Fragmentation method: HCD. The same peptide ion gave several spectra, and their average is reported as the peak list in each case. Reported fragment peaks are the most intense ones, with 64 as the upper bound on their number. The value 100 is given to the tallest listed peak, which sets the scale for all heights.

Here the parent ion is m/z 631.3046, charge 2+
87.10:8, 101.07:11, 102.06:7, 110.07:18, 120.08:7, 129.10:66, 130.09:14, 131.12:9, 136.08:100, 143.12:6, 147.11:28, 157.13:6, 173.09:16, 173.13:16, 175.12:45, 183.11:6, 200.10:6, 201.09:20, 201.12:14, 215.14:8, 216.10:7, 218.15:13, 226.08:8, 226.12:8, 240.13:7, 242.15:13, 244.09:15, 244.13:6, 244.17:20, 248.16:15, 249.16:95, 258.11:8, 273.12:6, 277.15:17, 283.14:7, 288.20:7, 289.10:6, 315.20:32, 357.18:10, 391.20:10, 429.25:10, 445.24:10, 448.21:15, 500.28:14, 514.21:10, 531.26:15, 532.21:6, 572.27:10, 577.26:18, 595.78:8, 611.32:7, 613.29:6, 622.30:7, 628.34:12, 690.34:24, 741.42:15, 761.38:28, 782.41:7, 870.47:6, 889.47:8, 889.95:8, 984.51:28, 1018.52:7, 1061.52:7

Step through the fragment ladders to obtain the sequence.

The neutral mass calculated from the precursor m/z 631.3046 and charge 2+ is 1260.595 Da.

y series, read from the C-terminus, starting from water plus a proton (19.018):
y1 175.12: +156.10 = R
y3 391.20: +216.08 = a gap that may be C + L/I, or D + T, or E + S (this step gives no order)
y4 448.21: +57.01 = G
y5 577.26: +129.05 = E
y6 690.34: +113.08 = L/I
y7 761.38: +71.04 = A
y8 889.47: +128.09 = K
y10 1061.52: +172.05 = a gap that may be D + G (this step gives no order)
From the final y ion to the full peptide (MH+): 200.08 = a gap that may be A + E, or C + P (this step gives no order)

b-ion series, N-terminus onward, starting at 1.007 (a proton):
b2 201.09: +200.08 = a gap that may be A + E (this step gives no order)
b3 258.11: +57.02 = G
b(n) 572.27: +314.16 = a gap that may be K + W (this step gives no order)

Joining the ladders at b 258.11 and y 889.47: 115.03 = D

What the steps support is {200.08}GDKALEG{216.08}R; they leave the rest open. L is written for L/I.

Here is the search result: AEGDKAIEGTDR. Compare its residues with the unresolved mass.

AE accounts for the 200.08 gap (calc. 200.080).
TD accounts for the 216.08 gap (calc. 216.075).
Calculated mass 1260.595 Da; observed 1260.595 Da.

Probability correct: 0.99
Interpreted peaks: y1+ (175.12), y7+ (761.38), y6+ (690.34), b2+ (201.09), y5+ (577.26), a2+ (173.09), y10++ (531.26), y4+ (448.21), b6+ (572.27), y8++ (445.24), y3+ (391.20), y8+ (889.47), b3+ (258.11), y11++ (595.78), p-H2O++ (622.30), y10+ (1061.52), E immonium (102.06), y2-NH3+ (273.12)